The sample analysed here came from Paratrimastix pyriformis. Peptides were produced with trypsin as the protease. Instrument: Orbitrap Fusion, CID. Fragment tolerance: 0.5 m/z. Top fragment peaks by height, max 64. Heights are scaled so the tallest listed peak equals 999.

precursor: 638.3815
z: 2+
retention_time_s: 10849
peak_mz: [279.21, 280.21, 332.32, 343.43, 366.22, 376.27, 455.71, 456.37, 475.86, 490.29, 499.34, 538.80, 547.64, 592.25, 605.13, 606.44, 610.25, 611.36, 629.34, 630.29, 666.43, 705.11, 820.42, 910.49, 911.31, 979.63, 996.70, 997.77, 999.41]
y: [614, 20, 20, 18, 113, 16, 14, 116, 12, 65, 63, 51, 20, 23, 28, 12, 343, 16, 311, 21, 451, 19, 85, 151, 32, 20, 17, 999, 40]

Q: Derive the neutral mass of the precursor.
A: 1274.748 Da = 2 × (m/z − 1.00728).

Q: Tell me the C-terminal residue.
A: The residue is tyrosine (Y).

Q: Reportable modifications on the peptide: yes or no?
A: Yes, record a TMT 6/10/11-plex tag on the N-terminus.

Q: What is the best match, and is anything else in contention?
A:
  [+229.1629]-IIPLPFSPY (secure)

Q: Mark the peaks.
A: b7 at 997.77; y2 at 279.21; b4 at 666.43; y5 at 610.25; prec-H2O++ at 629.34; b6 at 910.49; b2 at 456.37; y3 at 366.22; y7 at 820.42; b6 13C at 911.31; y5-H2O at 592.25; y5 13C at 611.36

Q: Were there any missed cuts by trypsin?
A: Missed cleavages: none.

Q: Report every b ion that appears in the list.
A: b2, b4, b6 and b7.

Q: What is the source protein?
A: Ribosomal protein L1 (PAPYR_10299, A0ABQ8UA40), residues 50 to 58.